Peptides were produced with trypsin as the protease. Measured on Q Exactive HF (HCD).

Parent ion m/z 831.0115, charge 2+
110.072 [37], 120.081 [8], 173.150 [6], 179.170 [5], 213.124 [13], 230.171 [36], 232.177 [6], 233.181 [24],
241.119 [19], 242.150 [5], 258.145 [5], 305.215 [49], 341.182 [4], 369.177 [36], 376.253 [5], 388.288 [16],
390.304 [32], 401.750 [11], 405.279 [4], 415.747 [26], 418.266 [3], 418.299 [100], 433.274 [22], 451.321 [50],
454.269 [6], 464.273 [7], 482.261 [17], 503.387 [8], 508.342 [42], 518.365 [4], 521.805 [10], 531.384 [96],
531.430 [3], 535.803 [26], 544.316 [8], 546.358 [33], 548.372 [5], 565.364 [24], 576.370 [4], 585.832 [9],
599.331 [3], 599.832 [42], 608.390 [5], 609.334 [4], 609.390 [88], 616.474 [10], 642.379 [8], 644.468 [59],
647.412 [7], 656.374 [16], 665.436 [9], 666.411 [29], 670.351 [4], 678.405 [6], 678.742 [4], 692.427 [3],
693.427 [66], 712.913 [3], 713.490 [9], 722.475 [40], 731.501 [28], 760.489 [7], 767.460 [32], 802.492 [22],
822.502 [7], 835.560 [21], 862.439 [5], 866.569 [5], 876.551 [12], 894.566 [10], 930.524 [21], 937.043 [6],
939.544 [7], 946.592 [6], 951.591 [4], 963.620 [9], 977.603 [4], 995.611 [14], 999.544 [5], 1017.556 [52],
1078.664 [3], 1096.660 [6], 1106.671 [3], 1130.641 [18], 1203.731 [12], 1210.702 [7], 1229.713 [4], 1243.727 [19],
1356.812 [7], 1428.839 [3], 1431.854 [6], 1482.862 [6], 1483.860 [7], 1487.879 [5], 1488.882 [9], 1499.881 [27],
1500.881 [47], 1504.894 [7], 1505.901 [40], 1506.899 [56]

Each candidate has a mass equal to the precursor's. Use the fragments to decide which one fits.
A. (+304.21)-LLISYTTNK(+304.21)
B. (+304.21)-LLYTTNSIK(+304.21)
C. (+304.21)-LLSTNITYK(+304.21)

It's A: (+304.21)-LLISYTTNK(+304.21). Matched ions (b and y): 16 for A, 6 for B and 7 for C.

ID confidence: 99%
Labelled peaks:
| m/z | ion |
|---|---|
| 305.215 | whole tag |
| 390.304 | a1 |
| 418.299 | b1 |
| 451.321 | y1 |
| 503.387 | a2 |
| 531.384 | b2 |
| 565.364 | y2 |
| 616.474 | a3 |
| 644.468 | b3 |
| 666.411 | y3 |
| 713.490 | b4-H2O |
| 731.501 | b4 |
| 767.460 | y4 |
| 822.502 | p-NH3²⁺ |
| 866.569 | a5 |
| 876.551 | b5-H2O |
| 894.566 | b5 |
| 930.524 | y5 |
| 977.603 | b6-H2O |
| 995.611 | b6 |
| 999.544 | y6-H2O |
| 1017.556 | y6 |
| 1096.660 | b7 |
| 1130.641 | y7 |
| 1210.702 | b8 |
| 1243.727 | y8 |